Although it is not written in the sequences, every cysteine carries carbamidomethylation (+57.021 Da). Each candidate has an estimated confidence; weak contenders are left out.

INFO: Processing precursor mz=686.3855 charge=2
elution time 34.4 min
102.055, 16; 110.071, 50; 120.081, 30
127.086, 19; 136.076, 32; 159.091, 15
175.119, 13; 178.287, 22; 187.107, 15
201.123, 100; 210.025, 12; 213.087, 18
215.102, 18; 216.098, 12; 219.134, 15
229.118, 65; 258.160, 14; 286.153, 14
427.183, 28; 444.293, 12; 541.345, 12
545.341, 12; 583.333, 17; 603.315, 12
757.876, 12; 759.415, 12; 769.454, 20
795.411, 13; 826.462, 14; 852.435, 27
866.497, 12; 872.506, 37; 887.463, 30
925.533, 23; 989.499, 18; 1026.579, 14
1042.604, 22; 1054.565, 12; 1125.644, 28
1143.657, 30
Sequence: VETGILRPGMVVT (99%)
Formula: C60H106N16O18S | Cleavages seen: 8 of 12 | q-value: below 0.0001 | Species: Homo sapiens
Assignments:
102.055, 16 [y1-H2O]; 110.071, 50 [?]; 120.081, 30 [?]
127.086, 19 [?]; 136.076, 32 [?]; 159.091, 15 [?]
175.119, 13 [?]; 178.287, 22 [?]; 187.107, 15 [?]
201.123, 100 [a2]; 210.025, 12 [?]; 213.087, 18 [?]
215.102, 18 [?]; 216.098, 12 [?]; 219.134, 15 [y2]
229.118, 65 [b2]; 258.160, 14 [?]; 286.153, 14 [?]
427.183, 28 [?]; 444.293, 12 [?]; 541.345, 12 [?]
545.341, 12 [?]; 583.333, 17 [?]; 603.315, 12 [y6]
757.876, 12 [?]; 759.415, 12 [y7]; 769.454, 20 [b7]
795.411, 13 [?]; 826.462, 14 [?]; 852.435, 27 [?]
866.497, 12 [b8]; 872.506, 37 [y8]; 887.463, 30 [?]
925.533, 23 [?]; 989.499, 18 [?]; 1026.579, 14 [a10]
1042.604, 22 [y10]; 1054.565, 12 [b10]; 1125.644, 28 [y11-H2O]
1143.657, 30 [y11]

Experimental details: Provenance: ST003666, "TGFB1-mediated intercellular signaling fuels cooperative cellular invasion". Organism of origin: Homo sapiens. Recorded for this sample: material: conditioned medium; strain: leader subpopulation. Cleaved with trypsin. Mass spectrometer: Thermo Orbitrap Fusion Lumos Tribrid. Fragmentation method: HCD.